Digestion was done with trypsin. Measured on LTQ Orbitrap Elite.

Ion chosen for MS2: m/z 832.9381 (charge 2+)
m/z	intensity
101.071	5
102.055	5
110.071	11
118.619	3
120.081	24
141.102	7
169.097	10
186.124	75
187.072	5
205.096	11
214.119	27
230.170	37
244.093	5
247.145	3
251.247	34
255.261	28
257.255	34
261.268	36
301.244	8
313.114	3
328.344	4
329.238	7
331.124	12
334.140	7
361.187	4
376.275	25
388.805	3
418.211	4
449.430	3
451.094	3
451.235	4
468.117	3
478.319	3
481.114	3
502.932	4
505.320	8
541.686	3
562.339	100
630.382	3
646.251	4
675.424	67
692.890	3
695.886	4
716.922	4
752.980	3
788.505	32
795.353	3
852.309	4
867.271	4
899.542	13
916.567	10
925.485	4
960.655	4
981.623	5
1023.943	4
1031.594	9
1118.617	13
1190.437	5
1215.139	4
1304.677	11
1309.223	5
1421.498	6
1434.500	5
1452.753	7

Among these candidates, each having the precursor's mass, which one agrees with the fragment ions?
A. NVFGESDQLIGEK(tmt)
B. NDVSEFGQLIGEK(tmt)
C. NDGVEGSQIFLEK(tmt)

A, i.e. NVFGESDQLIGEK(tmt). Ion types: b and y; matched: 12 for A, 6 for B and 2 for C.

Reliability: confident
Ion assignments:
mz,ion
376.275,y1
505.320,y2
562.339,y3
675.424,y4
788.505,y5
916.567,y6
1031.594,y7
1118.617,y8
1304.677,y10
214.119,b2
361.187,b3
418.211,b4
899.542,y6-NH3
186.124,a2
187.072,internal GE
205.096,internal FG
244.093,internal DQ
247.145,internal VF
313.114,internal SDQ-H2O
331.124,internal SDQ
334.140,internal FGE
101.071,Imm-Q
102.055,Imm-E
120.081,Imm-F
230.170,tag ion